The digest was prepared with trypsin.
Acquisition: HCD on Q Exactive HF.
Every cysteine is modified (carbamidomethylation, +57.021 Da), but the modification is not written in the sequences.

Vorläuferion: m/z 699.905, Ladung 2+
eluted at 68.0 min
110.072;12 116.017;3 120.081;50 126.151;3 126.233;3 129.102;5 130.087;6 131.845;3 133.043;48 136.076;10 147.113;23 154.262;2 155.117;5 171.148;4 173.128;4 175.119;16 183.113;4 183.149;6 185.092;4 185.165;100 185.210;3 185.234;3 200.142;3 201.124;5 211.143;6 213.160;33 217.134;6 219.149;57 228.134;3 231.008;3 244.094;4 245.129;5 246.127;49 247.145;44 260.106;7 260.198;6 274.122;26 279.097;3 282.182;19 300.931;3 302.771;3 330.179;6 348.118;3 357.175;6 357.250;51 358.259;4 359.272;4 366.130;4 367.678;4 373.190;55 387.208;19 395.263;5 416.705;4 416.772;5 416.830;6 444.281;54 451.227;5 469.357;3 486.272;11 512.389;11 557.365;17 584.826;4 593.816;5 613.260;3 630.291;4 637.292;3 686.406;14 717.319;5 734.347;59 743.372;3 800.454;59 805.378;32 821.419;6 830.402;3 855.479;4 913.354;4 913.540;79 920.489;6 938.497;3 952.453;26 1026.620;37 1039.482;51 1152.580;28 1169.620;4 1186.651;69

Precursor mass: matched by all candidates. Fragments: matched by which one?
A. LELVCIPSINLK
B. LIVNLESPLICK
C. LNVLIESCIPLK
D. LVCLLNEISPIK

Option: D; peptide: LVCLLNEISPIK.

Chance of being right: 0.99
Marked peaks: 147.113 y1, 260.198 y2, 357.250 y3, 444.281 y4, 557.365 y5, 686.406 y6, 800.454 y7, 913.540 y8, 1026.620 y9, 1186.651 y10, 213.160 b2, 373.190 b3, 486.272 b4, 129.102 y1-H2O, 130.087 y1-NH3, 1169.620 y10-NH3, 584.826 y10-H2O^2+, 938.497 b8-NH3, 185.165 a2, 173.128 internal IS-CO, 183.113 internal IS-H2O, 183.149 internal PI-CO, 185.092 internal SP, 200.142 internal LN-CO, 201.124 internal IS, 211.143 internal PI, 228.134 internal LN, 244.094 internal NE, 246.127 internal CL-CO, 260.106 internal VC, 274.122 internal CL, 357.175 internal LNE, 387.208 internal CLL, 133.043 imm C(cam)